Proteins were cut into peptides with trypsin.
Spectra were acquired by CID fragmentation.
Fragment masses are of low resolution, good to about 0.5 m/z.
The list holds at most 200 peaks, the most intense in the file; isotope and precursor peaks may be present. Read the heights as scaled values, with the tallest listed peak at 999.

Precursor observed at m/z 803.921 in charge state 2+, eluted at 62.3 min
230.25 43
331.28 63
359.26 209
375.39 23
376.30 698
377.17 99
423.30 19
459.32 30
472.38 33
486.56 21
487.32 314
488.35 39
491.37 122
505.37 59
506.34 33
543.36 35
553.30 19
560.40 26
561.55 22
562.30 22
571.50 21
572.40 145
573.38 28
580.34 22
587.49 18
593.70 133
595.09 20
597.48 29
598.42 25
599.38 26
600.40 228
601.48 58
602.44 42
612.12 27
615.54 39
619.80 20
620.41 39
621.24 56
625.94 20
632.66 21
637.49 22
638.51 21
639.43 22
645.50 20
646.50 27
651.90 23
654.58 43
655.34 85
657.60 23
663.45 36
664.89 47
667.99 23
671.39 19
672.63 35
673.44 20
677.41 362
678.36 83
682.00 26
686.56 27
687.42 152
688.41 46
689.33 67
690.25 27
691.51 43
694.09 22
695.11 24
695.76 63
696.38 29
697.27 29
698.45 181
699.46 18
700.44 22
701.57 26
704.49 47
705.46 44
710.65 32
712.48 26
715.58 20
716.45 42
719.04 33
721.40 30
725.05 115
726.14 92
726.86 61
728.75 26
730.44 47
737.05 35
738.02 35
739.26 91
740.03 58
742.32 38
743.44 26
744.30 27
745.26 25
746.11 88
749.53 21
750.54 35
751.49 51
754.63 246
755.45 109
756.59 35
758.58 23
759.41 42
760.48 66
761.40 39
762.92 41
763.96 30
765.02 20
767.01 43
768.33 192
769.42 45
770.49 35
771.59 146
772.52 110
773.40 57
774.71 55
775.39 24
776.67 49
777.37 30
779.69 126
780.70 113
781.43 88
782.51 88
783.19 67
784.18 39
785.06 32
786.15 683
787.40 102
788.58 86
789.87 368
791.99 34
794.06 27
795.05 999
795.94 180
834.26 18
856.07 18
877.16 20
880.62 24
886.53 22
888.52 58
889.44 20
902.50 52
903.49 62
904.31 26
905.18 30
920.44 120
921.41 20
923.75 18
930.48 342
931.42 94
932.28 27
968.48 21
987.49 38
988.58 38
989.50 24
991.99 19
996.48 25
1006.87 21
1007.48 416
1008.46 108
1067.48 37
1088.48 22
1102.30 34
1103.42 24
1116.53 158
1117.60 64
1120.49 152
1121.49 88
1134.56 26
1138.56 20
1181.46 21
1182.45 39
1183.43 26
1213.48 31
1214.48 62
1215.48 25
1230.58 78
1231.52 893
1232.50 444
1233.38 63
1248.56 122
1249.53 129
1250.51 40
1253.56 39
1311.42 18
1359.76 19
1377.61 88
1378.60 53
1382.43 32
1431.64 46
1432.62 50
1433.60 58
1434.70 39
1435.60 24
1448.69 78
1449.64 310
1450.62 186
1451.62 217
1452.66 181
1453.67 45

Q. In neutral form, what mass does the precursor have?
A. Neutral mass: 1605.827 Da; formula: (m/z − 1.00728) × 2.

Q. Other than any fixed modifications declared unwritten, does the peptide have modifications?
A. Yes. What should be reported: a TMT 6/10/11-plex tag on the N-terminus and a TMT 6/10/11-plex tag on K10.

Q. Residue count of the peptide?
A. The peptide is 10 residues long.

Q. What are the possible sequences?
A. [TMT6plex]-EQISNEGEDK[TMT6plex] - firm, 99%

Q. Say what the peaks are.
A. 331.28 a1; 359.26 b1; 376.30 y1; 377.17 y1+i; 459.32 a2; 487.32 b2; 488.35 b2+i; 491.37 y2; 572.40 a3; 600.40 b3; 601.48 b3+i; 620.41 y3; 677.41 y4; 678.36 y4+i; 687.42 b4; 688.41 b4+i; 795.05 precursor-H2O²⁺; 903.49 y6-NH3; 904.31 y6-NH3+i; 920.44 y6; 921.41 y6+i; 930.48 b6; 931.42 b6+i; 987.49 b7; 1007.48 y7; 1008.46 y7+i; 1116.53 b8; 1117.60 b8+i; 1120.49 y8; 1121.49 y8+i; 1231.52 b9; 1232.50 b9+i; 1248.56 y9

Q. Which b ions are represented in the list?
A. b1, b2, b3, b4, b6, b7, b8 and b9.

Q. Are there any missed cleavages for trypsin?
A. Missed cleavages: none.